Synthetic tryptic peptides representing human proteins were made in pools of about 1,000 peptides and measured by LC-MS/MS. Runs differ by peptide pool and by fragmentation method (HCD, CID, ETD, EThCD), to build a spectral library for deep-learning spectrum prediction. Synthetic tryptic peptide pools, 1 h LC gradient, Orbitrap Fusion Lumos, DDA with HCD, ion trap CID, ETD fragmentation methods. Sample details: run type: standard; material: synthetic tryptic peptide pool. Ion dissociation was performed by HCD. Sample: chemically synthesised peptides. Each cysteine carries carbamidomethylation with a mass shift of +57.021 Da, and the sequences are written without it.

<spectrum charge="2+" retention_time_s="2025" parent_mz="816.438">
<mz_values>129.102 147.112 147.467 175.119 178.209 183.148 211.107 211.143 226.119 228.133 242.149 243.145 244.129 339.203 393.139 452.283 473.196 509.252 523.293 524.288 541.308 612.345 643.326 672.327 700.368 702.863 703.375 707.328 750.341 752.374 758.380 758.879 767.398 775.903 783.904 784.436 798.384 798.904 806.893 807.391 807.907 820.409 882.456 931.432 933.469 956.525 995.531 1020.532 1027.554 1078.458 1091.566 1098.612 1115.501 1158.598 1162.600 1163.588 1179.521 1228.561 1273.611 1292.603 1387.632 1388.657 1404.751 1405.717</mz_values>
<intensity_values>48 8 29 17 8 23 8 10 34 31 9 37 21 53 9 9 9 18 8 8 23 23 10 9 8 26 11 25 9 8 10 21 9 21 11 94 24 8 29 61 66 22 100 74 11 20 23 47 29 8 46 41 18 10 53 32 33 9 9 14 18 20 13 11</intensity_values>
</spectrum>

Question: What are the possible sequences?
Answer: VQNKAASLIQAM(ox)WR [almost certain, 99%]

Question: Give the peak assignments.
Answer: {"175.119": "y1", "211.107": "b2-NH3", "228.133": "b2", "523.293": "b5-H2O", "524.288": "b5-NH3", "541.308": "b5", "612.345": "b6", "643.326": "y5-CH4SO", "702.863": "y12++", "703.375": "y12++ 13C", "707.328": "y5", "758.380": "y13-NH3++", "784.436": "precursor-CH4SO++", "820.409": "y6", "956.525": "y8-CH4SO", "1020.532": "y8", "1027.554": "y9-CH4SO", "1091.566": "y9", "1098.612": "y10-CH4SO", "1162.600": "y10", "1163.588": "y10 13C", "1404.751": "y12"}

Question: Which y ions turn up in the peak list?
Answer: y1, y5, y6, y8, y9, y10 and y12.

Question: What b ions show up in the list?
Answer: b2, b5 and b6.